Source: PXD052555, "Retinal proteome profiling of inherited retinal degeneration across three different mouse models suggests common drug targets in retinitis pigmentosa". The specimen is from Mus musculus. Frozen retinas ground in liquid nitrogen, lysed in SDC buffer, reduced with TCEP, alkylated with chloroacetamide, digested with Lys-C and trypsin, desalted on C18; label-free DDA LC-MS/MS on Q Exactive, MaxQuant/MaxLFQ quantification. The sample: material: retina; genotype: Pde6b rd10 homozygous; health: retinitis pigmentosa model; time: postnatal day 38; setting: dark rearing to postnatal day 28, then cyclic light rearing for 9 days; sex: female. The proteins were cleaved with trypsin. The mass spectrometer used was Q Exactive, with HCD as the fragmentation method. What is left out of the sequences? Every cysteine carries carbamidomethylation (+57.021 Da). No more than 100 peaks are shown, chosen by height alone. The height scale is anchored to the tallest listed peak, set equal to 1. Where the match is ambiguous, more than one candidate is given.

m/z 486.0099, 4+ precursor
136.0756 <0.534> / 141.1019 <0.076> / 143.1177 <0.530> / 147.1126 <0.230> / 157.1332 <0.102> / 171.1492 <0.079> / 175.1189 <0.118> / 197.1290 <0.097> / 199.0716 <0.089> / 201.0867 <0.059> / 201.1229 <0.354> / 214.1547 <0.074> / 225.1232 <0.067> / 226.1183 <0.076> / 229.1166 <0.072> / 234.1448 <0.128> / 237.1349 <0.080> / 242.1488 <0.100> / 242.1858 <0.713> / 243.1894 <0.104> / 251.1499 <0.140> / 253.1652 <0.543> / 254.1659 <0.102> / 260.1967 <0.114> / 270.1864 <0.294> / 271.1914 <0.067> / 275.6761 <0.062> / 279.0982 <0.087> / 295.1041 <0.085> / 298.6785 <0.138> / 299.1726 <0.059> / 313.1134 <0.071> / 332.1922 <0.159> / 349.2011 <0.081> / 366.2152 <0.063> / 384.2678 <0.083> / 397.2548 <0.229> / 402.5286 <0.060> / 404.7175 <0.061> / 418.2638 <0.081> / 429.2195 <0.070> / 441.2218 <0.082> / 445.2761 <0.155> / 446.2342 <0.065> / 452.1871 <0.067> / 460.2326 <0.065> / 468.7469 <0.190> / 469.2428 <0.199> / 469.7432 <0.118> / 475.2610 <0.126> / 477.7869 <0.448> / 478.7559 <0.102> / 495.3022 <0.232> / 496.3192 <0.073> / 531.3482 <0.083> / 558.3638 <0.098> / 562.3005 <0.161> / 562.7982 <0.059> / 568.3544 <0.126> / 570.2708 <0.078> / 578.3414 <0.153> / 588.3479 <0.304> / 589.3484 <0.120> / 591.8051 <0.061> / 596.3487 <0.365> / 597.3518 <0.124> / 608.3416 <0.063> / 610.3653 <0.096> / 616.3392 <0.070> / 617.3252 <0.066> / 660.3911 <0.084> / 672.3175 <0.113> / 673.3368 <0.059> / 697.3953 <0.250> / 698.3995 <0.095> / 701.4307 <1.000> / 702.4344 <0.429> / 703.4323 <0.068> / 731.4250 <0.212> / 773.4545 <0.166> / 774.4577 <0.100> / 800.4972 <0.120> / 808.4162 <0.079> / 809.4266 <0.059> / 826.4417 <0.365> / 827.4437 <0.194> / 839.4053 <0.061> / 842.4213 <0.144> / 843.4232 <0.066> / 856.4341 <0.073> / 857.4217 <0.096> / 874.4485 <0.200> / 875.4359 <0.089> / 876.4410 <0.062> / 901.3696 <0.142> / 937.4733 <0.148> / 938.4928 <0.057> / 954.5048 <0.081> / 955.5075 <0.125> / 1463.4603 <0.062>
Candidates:
- LRPQTYDLQESNVHLK (0.99)
Modified residues: none
Calculated monoisotopic mass: 1940.0116 Da
Precursor error: -0.6 ppm
Cleavages seen: 13 of 15
From protein: Septin-8 (Septin8, Q8CHH9)
Organism: Mus musculus
Order not fixed by the main ion series: L1-R2, P3-Q4
Peak labels:
m/z 242.1858: y2-18
m/z 253.1652: b2-17
m/z 136.0756: immonium Y
m/z 596.3487: b5
m/z 826.4417: y7
m/z 270.1864: b2
m/z 697.3953: y6
m/z 495.3022: b4
m/z 147.1126: y1
m/z 397.2548: y3
m/z 874.4485: b7
m/z 469.2428: y8-17^2+
m/z 827.4437: y7 isotope
m/z 468.7469: y8-18^2+
m/z 578.3414: b5-18
m/z 937.4733: y8-17
m/z 298.6785: b5^2+
m/z 568.3544: a5
m/z 597.3518: b5 isotope
m/z 175.1189: b3-18^2+
m/z 469.7432: y8-17^2+ isotope
m/z 260.1967: y2
m/z 243.1894: y2-18 isotope
m/z 254.1659: b2-17 isotope
m/z 610.3653: y5
m/z 857.4217: b7-17
m/z 698.3995: y6 isotope
m/z 349.2011: y6^2+
m/z 954.5048: y8
m/z 808.4162: y7-18
m/z 856.4341: b7-18
m/z 496.3192: y4
m/z 271.1914: b2 isotope
m/z 591.8051: y10^2+
m/z 404.7175: y7-18^2+
m/z 673.3368: y11^2+
m/z 809.4266: y7-18 isotope